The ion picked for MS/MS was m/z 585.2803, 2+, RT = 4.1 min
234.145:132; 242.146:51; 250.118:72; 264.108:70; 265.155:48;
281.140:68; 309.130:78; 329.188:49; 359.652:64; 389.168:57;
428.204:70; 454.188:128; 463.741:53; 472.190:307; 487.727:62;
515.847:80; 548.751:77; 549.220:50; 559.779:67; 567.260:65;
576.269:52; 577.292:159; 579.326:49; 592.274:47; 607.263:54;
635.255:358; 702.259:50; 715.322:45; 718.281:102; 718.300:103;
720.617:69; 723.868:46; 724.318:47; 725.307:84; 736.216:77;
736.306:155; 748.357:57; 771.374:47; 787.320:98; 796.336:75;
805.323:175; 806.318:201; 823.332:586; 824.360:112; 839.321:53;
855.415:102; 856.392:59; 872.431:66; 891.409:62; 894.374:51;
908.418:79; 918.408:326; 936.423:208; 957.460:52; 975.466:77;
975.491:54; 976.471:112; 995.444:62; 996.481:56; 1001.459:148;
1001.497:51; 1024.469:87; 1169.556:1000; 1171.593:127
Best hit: [Carbamidomethyl]-HNYYTSISK (prob. 55%); or H[Carbamidomethyl]NYYTSISK (prob. 35%)
The doubt is over which residue is modified.
From protein: Phosphoglycerate mutase 2 (Pgam2, O70250)
Taxon: Mus musculus
Annotation (top candidate): 234.145 [y2+], 281.140 [a2+], 309.130 [b2+], 359.652 [b5-H2O++], 454.188 [b3-H2O+], 472.190 [b3+], 576.269 [precursor-H2O++], 607.263 [a4+], 635.255 [b4+], 718.300 [b5-H2O+], 736.306 [b5+], 805.323 [b6-H2O+], 806.318 [b6-NH3+], 823.332 [b6+], 908.418 [a7+], 918.408 [b7-H2O+], 936.423 [b7+], 957.460 [y8-H2O+], 975.466 [y8+], 1169.556 [precursor+]

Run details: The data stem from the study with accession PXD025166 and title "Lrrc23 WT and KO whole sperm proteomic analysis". The sample originates from Mus musculus. Sample details: material: sperm; genotype: wild type; extract: urea lysate, trypsin digest. Enzyme: trypsin. The instrument in this experiment was timsTOF Pro.